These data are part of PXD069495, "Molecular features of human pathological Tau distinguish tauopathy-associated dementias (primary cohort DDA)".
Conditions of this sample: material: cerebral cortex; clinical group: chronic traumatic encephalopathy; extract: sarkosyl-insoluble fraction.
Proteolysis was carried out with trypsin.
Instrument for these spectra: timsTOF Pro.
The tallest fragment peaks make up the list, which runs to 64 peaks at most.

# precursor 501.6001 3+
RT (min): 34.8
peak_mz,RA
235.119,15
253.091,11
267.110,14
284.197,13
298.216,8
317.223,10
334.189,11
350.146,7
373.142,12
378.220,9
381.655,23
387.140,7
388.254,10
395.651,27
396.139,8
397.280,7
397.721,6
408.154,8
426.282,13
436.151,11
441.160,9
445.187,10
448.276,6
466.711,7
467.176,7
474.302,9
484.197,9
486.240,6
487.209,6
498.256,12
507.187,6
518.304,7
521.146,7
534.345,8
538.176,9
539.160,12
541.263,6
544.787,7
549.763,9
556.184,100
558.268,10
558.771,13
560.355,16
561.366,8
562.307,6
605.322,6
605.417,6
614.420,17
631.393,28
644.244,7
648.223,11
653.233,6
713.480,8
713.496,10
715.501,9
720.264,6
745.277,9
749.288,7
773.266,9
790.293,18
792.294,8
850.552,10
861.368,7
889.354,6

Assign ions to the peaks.
317.22: y3 +VAK
388.25: y4 +A
614.42: y6 +LL
713.50: y7 +V
850.55: y8 +H
474.30: y9++ +P
441.16: b3 +C[+71.0371]EH
556.18: b4 +D
653.23: b5 +P
790.29: b6 +H
395.65: b6++
889.35: b7 +V
445.19: b7++
558.27: b9++ +LL
538.18: b4-H2O
861.37: a7
284.20: internal LAV
334.19: internal PHV
350.15: internal HDP
397.28: internal VLLA
560.36: internal PHVLL
631.39: internal PHVLLA
558.77: b9++ iso1

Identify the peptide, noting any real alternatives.
  C[+71.0371]EHDPHVLLAVAK | firm

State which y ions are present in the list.
y3, y4, y6, y7, y8 and y9.